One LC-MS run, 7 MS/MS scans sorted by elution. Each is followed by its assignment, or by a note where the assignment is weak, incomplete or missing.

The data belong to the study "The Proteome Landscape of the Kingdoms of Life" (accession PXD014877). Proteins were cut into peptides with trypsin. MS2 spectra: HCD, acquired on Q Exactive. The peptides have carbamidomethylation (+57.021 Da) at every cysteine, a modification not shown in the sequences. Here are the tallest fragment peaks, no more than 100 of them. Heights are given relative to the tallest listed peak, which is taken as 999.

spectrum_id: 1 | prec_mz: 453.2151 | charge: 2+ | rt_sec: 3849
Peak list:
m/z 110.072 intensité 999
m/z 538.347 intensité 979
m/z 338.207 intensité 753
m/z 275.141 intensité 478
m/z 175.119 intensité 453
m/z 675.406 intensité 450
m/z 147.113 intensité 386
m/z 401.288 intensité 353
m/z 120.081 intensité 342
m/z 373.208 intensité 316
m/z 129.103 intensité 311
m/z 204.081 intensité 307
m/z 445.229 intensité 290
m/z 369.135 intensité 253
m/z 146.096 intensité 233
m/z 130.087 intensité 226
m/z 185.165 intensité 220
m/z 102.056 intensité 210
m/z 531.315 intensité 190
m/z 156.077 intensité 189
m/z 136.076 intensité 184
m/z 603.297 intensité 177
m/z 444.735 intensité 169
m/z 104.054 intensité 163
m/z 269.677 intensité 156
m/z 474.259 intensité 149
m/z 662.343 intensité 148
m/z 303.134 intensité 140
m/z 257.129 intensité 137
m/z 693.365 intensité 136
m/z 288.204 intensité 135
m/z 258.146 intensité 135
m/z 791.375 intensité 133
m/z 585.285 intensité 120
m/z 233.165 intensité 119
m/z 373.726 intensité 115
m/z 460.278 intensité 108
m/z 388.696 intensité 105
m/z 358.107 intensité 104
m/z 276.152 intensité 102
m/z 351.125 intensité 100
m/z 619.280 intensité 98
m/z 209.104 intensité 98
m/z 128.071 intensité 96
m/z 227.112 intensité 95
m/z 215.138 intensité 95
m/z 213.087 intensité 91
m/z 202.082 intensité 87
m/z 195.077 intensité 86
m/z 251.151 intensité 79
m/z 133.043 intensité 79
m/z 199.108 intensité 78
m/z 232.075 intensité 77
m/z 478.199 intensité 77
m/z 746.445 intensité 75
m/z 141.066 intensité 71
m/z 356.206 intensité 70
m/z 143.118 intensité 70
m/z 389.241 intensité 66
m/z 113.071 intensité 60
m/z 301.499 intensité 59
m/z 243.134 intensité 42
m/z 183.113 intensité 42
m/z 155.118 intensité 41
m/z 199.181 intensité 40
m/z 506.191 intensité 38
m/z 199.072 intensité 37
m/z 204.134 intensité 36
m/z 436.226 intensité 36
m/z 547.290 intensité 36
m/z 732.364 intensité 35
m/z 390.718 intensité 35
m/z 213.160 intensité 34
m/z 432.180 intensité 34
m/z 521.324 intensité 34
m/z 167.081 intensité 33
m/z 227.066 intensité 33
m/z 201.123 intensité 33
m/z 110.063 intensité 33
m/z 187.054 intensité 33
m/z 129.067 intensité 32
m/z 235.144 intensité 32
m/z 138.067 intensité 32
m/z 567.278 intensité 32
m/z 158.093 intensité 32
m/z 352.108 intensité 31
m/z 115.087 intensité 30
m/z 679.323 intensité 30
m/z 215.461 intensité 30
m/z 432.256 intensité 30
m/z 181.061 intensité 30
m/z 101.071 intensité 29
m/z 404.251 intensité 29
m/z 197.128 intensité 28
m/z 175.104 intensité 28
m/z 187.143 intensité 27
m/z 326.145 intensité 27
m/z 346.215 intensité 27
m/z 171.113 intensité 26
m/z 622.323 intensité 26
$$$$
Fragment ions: no assignments
First choice: no confident match

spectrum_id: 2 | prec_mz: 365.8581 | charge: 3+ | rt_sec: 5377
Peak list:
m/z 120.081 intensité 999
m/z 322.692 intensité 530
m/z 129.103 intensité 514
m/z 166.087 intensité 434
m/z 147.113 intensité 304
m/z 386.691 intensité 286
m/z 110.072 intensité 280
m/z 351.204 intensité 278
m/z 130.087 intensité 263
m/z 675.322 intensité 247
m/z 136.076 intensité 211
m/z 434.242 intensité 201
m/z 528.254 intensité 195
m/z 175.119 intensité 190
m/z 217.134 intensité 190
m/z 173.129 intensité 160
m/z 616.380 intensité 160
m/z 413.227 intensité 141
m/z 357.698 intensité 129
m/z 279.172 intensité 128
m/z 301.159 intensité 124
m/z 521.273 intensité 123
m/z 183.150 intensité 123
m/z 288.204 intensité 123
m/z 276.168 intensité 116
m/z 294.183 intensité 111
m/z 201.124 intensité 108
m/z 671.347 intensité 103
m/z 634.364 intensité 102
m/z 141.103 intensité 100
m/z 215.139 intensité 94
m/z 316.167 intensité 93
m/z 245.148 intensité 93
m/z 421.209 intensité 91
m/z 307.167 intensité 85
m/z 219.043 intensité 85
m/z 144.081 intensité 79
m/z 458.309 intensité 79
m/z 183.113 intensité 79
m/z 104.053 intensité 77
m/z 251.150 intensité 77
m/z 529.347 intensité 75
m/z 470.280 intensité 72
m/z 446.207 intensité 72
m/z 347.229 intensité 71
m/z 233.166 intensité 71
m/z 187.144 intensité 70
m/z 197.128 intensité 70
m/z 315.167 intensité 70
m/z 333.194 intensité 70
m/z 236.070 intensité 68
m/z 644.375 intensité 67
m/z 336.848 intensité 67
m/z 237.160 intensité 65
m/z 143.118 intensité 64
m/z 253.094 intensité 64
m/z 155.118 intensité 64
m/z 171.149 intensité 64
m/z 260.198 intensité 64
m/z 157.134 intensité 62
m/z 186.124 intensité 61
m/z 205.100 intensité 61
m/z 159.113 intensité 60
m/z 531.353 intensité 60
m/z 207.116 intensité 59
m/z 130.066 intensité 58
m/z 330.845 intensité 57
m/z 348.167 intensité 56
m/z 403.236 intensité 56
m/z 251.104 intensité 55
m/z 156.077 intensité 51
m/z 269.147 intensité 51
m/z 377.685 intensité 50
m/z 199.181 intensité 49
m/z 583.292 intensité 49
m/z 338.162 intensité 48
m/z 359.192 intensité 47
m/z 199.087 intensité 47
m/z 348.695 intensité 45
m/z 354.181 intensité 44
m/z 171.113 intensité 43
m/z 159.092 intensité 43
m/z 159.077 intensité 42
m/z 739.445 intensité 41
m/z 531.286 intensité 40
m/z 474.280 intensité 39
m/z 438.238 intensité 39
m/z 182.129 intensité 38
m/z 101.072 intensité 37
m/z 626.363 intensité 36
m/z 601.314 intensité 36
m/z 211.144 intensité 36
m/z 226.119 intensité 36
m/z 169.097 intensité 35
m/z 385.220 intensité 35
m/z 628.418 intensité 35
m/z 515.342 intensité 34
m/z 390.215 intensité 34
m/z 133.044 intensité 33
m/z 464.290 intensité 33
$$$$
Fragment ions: no assignments
First choice: unknown

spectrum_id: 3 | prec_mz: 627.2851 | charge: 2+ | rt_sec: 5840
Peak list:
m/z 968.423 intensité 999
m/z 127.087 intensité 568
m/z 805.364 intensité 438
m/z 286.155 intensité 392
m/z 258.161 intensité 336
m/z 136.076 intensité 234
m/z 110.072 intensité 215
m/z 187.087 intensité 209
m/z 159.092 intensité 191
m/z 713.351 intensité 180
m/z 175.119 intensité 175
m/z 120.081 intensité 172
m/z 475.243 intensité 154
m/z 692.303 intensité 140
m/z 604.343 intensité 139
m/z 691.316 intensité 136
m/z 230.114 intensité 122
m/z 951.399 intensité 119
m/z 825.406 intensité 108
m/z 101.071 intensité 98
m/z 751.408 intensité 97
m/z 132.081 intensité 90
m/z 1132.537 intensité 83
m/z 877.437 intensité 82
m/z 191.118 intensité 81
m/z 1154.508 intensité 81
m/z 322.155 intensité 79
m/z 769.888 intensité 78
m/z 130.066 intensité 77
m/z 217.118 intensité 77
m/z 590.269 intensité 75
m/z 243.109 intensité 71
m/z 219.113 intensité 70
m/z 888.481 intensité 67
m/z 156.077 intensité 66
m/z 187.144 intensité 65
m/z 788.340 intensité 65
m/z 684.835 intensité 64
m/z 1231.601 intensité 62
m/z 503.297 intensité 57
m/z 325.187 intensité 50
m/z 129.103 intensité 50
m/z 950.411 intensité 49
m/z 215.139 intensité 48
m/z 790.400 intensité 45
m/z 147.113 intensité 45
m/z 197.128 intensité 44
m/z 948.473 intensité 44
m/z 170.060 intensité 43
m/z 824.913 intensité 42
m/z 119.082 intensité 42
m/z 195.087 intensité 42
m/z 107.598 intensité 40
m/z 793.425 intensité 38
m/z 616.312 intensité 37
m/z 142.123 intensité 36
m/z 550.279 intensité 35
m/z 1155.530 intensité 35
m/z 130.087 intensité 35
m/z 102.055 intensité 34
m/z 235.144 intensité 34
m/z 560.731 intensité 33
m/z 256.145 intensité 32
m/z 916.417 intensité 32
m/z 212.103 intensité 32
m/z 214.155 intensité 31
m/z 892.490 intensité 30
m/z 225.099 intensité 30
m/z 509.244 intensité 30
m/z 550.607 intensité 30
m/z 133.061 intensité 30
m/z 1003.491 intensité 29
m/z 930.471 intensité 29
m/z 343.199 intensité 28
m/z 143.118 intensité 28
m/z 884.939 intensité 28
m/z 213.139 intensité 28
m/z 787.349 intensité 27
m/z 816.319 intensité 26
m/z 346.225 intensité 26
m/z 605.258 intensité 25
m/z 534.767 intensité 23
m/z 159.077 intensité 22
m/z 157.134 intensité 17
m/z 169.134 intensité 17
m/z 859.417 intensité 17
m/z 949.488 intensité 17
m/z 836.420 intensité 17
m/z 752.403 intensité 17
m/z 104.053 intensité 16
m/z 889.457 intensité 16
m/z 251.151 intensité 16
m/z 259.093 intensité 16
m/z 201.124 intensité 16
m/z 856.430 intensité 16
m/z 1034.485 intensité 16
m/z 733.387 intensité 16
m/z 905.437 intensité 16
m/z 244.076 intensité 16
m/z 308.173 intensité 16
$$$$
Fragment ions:
m/z 968.423: y7
m/z 805.364: y6
m/z 286.155: b2
m/z 258.161: a2
m/z 136.076: Y immonium
m/z 159.092: W immonium
m/z 175.119: y1
m/z 475.243: y3
m/z 691.316: y5
m/z 951.399: y7-NH3
m/z 1154.508: y8
m/z 590.269: y4
m/z 788.340: y6-NH3
m/z 950.411: y7-H2O
m/z 787.349: y6-H2O
First choice: VWYNTDNWR - 90%
Mods: none; Mass error: -5.5 ppm; Residues the ladder does not order: N7-W8
Likely also present: LTQLGHVEDHFTSLQR (3+), giving b2 215.139, b3 343.199, y4 503.297, y5 604.343, y6 751.408, y8 1003.491, y9 1132.537, y10 1231.601

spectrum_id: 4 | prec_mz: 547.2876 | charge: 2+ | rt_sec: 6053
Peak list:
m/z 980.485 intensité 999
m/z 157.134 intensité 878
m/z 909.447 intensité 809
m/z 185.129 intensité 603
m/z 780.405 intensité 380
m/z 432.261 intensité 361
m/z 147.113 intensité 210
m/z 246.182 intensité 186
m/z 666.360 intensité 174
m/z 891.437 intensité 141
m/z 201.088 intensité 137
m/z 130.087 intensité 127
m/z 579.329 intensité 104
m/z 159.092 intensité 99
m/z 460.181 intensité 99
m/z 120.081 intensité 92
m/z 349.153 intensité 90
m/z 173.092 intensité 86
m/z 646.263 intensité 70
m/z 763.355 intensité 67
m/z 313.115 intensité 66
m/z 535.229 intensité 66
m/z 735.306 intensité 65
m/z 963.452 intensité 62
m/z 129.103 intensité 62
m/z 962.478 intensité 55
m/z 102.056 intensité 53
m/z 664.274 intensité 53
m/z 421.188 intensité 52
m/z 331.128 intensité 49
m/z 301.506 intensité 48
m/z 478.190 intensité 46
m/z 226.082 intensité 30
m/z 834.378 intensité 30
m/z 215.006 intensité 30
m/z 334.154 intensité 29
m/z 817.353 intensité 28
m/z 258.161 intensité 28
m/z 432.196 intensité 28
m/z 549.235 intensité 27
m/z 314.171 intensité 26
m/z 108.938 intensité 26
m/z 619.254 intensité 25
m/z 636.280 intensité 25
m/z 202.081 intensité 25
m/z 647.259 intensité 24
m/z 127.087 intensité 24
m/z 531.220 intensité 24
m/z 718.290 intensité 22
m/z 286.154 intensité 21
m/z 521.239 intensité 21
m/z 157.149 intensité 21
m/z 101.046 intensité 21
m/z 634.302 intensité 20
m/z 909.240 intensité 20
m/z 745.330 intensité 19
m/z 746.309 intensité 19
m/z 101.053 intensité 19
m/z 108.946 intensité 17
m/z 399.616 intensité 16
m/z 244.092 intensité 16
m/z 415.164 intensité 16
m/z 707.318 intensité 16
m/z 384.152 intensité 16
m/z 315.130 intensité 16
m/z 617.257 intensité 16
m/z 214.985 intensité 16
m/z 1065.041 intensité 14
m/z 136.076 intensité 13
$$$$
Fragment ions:
m/z 980.485: y8
m/z 157.134: a2
m/z 909.447: y7
m/z 185.129: b2
m/z 780.405: y6
m/z 432.261: y3
m/z 147.113: y1
m/z 246.182: y2
m/z 666.360: y5
m/z 891.437: y7-H2O
m/z 201.088: AE internal
m/z 130.087: y1-NH3
m/z 579.329: y4
m/z 159.092: W immonium
m/z 120.081: F immonium
m/z 349.153: NSF internal
m/z 173.092: AE-CO internal
m/z 313.115: ENS-H2O internal
m/z 535.229: NSFW internal
m/z 963.452: y8-NH3
m/z 129.103: y1-H2O
m/z 962.478: y8-H2O
m/z 102.056: E immonium
m/z 421.188: SFW internal
m/z 331.128: ENS internal
m/z 478.190: ENSF internal
m/z 226.082: EN-H2O internal
m/z 334.154: FW internal
m/z 258.161: WV-CO internal
m/z 314.171: b3
m/z 202.081: NS internal
m/z 286.154: WV internal
m/z 244.092: EN internal
m/z 315.130: AEN internal
First choice: IAENSFWVK - 99%
Mods: none; Mass error: +0.2 ppm; Residues the ladder does not order: none

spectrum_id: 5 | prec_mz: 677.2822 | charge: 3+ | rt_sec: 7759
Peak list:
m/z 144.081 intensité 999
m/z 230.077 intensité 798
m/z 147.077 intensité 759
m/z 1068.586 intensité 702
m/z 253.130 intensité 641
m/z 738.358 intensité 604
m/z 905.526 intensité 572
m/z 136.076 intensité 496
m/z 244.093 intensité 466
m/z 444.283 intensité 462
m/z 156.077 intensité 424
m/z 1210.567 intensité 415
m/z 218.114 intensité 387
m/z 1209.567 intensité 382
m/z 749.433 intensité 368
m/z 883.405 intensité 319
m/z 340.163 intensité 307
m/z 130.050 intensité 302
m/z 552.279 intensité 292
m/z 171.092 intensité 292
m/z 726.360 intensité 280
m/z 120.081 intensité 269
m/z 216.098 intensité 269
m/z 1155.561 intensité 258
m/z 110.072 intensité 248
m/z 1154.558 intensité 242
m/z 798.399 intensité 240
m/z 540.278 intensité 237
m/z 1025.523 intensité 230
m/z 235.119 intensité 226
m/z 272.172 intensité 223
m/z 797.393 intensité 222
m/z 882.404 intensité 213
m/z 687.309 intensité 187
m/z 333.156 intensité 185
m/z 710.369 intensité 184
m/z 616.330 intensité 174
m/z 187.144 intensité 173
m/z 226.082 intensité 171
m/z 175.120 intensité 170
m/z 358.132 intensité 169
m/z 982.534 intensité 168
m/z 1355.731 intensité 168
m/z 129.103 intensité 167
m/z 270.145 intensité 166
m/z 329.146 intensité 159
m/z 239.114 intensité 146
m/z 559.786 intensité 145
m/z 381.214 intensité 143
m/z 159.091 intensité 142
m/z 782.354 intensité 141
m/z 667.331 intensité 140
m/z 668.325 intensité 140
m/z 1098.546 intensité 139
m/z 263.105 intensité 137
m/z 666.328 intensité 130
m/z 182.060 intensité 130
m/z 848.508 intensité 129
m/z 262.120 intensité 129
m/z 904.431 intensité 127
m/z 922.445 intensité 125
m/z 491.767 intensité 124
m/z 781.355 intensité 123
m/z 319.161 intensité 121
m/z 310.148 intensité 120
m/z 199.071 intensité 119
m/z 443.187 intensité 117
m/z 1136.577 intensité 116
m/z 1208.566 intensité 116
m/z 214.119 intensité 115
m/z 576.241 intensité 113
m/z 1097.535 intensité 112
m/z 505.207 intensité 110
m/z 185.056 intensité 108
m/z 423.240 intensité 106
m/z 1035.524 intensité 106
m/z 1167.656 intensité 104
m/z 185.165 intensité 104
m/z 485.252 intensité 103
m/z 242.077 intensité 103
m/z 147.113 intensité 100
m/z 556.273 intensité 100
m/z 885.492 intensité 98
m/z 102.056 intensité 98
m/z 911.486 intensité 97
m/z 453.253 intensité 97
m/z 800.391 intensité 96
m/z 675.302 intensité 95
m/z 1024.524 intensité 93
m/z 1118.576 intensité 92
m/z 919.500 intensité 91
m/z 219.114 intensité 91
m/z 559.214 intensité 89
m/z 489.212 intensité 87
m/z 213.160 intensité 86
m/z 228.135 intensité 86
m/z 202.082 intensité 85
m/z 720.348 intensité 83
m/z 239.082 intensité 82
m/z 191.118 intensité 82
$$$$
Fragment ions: no assignments
First choice: unidentified

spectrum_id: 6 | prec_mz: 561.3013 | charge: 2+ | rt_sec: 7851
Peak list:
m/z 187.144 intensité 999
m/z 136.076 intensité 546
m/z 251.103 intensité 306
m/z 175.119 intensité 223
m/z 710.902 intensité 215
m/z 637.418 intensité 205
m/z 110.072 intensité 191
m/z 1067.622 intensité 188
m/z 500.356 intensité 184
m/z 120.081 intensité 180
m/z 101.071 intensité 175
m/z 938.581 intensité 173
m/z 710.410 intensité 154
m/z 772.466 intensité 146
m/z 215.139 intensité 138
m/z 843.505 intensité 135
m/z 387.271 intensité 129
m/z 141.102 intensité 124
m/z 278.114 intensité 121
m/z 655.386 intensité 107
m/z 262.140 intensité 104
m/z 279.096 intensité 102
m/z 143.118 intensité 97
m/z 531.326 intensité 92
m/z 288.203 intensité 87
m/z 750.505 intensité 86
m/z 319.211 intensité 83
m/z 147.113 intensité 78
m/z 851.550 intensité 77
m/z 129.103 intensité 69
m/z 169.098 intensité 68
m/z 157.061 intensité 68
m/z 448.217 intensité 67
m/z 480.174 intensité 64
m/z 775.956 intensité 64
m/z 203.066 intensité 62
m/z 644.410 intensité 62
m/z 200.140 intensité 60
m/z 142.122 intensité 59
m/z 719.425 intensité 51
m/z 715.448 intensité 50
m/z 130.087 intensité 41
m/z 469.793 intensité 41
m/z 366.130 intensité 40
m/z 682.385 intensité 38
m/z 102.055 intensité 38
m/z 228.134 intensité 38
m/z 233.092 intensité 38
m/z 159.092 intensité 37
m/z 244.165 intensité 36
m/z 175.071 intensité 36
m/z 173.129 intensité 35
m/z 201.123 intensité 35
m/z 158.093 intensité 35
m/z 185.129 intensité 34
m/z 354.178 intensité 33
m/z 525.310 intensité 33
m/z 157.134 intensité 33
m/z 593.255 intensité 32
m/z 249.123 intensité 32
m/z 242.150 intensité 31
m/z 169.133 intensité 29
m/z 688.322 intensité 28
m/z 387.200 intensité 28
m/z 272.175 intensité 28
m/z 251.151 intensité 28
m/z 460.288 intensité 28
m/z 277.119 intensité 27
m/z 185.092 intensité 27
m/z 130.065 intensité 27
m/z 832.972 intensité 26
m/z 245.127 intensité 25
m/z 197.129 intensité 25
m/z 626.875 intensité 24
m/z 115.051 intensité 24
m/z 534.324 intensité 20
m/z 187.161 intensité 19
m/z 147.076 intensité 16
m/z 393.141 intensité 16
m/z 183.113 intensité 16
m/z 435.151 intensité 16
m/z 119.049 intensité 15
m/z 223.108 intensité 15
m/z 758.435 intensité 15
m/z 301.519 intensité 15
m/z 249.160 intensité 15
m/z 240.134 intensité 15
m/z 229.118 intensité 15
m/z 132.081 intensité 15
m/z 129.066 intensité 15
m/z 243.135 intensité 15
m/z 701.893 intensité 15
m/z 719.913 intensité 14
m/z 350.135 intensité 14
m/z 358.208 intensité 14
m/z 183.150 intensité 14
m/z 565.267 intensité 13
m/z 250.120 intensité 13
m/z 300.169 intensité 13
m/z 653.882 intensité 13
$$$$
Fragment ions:
m/z 136.076: Y immonium
m/z 251.103: a2
m/z 175.119: y1
m/z 772.466: y8
m/z 843.505: y9
m/z 279.096: b2
m/z 531.326: y5
m/z 644.410: y6
m/z 715.448: y7
m/z 158.093: y1-NH3
m/z 242.150: GAL internal
m/z 460.288: y4
m/z 350.135: b3
First choice: DYAGALAALTR - 95%
Mods: none; Mass error: +0.3 ppm; Residues the ladder does not order: D1-Y2, A8-T10

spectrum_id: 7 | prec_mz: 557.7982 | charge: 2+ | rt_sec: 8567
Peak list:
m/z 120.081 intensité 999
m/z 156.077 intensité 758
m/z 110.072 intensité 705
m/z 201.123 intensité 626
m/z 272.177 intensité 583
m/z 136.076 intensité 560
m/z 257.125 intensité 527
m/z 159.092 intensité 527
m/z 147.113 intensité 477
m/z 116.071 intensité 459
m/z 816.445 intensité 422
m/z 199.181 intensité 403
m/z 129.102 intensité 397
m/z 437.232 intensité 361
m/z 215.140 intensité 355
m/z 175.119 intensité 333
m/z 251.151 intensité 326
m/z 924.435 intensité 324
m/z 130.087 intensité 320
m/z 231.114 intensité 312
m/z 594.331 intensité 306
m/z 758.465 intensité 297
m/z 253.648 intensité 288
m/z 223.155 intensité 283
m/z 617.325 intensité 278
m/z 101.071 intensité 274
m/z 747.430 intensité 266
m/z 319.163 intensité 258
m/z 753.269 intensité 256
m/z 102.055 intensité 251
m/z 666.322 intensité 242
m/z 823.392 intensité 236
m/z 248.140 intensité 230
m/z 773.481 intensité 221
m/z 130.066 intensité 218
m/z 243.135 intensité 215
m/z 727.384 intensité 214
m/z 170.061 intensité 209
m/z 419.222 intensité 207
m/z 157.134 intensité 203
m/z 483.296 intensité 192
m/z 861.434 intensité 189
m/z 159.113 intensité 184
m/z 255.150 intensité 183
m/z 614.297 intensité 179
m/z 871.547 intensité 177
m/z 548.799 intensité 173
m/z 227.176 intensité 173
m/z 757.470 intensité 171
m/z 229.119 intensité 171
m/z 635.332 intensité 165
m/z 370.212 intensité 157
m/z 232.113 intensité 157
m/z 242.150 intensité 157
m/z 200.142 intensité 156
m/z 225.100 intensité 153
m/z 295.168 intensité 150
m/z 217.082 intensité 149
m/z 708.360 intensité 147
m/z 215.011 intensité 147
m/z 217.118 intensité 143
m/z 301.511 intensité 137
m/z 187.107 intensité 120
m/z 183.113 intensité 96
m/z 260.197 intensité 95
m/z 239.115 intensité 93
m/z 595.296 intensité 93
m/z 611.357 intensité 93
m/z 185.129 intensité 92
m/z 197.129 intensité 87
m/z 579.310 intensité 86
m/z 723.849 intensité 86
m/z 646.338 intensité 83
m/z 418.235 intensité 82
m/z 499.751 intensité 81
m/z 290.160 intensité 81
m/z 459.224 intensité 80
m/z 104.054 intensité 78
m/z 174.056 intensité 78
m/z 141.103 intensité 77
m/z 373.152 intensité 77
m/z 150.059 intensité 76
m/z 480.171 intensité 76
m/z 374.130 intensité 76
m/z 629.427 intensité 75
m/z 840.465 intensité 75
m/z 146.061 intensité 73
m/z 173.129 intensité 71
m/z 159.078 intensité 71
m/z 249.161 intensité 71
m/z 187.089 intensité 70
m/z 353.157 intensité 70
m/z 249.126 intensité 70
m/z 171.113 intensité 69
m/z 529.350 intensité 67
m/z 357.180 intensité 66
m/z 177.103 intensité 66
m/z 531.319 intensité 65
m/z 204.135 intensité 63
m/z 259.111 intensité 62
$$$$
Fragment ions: no assignments
First choice: unknown